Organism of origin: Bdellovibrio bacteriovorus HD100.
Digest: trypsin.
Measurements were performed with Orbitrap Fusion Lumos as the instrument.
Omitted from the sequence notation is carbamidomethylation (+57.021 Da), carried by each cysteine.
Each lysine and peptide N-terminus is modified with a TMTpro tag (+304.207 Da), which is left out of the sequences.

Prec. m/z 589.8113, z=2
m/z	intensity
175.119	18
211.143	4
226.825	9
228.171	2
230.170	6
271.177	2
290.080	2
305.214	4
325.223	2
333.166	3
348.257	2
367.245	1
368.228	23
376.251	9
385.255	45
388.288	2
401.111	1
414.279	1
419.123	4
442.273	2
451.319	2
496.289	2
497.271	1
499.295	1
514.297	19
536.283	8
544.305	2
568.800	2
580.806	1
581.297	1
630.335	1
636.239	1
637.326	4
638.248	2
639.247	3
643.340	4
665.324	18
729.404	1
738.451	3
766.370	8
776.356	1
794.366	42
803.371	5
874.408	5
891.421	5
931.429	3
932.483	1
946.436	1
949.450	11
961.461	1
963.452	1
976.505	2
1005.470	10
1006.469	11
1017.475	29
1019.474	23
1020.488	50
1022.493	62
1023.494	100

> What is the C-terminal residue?
The residue is arginine (R).

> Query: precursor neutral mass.
M = (m/z − 1.00728) × 2 = 1177.608 Da.

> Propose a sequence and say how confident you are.
1. ACEEPIR (confidence 0.99)

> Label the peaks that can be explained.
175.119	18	y1
211.143	4	none
226.825	9	none
228.171	2	none
230.170	6	none
271.177	2	y2-NH3
290.080	2	none
305.214	4	intact tag
325.223	2	none
333.166	3	none
348.257	2	a1
367.245	1	y3-H2O
368.228	23	y3-NH3
376.251	9	b1
385.255	45	y3
388.288	2	none
401.111	1	internal CEE-H2O
414.279	1	none
419.123	4	internal CEE
442.273	2	none
451.319	2	none
496.289	2	y4-H2O
497.271	1	y4-NH3
499.295	1	none
514.297	19	y4
536.283	8	b2
544.305	2	none
568.800	2	none
580.806	1	precursor-H2O++
581.297	1	precursor-NH3++
630.335	1	none
636.239	1	none
637.326	4	a3
638.248	2	none
639.247	3	none
643.340	4	y5
665.324	18	b3
729.404	1	none
738.451	3	none
766.370	8	a4
776.356	1	b4-H2O
794.366	42	b4
803.371	5	y6
874.408	5	none
891.421	5	b5
931.429	3	none
932.483	1	none
946.436	1	none
949.450	11	none
961.461	1	none
963.452	1	none
976.505	2	none
1005.470	10	none
1006.469	11	none
1017.475	29	none
1019.474	23	none
1020.488	50	none
1022.493	62	none
1023.494	100	none